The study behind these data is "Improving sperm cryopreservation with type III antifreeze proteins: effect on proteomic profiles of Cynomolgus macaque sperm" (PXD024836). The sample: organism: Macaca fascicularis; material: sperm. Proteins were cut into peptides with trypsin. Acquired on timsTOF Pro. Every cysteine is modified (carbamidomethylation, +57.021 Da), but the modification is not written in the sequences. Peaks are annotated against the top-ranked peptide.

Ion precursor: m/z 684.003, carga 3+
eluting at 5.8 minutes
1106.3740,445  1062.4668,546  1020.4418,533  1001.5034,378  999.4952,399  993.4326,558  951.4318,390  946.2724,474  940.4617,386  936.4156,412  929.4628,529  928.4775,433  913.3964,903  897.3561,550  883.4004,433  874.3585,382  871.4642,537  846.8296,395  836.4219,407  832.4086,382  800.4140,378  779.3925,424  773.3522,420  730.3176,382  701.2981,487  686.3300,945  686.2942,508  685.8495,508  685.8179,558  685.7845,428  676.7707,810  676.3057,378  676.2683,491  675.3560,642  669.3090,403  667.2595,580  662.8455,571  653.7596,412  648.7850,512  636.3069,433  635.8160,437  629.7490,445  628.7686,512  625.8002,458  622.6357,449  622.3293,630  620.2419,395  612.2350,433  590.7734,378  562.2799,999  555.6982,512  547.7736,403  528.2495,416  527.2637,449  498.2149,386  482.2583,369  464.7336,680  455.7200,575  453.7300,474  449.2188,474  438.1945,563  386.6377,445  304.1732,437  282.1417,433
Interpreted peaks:
m/z 464.73: y9++
m/z 871.46: y8
m/z 685.85: y14++
m/z 625.80: b13++
m/z 636.31: y13++
m/z 928.48: y9
m/z 779.39: b7
m/z 836.42: b8
m/z 999.50: y10
m/z 800.41: y7
Call: GKDHIEVGSQAGADSTRPPK (confidence 65%)